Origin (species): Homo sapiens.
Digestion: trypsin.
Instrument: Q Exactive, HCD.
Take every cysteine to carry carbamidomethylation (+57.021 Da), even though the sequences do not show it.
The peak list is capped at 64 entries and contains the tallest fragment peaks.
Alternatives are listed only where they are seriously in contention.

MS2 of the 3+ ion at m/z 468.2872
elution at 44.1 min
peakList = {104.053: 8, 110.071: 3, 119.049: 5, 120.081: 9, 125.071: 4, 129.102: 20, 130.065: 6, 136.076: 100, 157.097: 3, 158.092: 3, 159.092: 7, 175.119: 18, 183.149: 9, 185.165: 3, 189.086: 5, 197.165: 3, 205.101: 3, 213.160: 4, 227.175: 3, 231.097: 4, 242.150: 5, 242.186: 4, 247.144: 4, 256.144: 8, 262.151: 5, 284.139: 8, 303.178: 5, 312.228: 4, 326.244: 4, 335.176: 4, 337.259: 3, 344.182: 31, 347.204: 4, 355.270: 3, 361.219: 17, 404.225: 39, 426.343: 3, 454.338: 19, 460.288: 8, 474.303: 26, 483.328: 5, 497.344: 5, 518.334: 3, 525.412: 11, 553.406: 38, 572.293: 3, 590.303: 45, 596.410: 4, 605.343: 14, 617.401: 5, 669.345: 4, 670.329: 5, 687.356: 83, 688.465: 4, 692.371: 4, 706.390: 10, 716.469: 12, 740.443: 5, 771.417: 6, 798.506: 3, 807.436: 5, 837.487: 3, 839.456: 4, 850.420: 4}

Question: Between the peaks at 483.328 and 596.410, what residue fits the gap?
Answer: A residue mass of 113.084, that of leucine or isoleucine (L/I), matches the observed gap of 113.082.

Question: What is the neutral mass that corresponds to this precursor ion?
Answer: By the relation M = (m/z − 1.00728) × 3, M is 1401.840 Da.

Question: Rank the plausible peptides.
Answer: LKGAILTTMLVSR [99%]

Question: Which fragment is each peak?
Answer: {"y7²⁺": 404.225, "y4": 474.303, "y1": 175.119, "y3": 361.219, "y5": 605.343, "y6": 706.390, "imm(M)": 104.053, "y7": 807.436, "b5": 483.328, "y5²⁺": 303.178, "internal-GAI": 242.150, "y2": 262.151, "b6": 596.410, "b2": 242.186, "y1-NH3": 158.092, "b8": 798.506}

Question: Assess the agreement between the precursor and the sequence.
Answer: Taking 468.2865 as the calculated m/z, the error equals +1.4 ppm.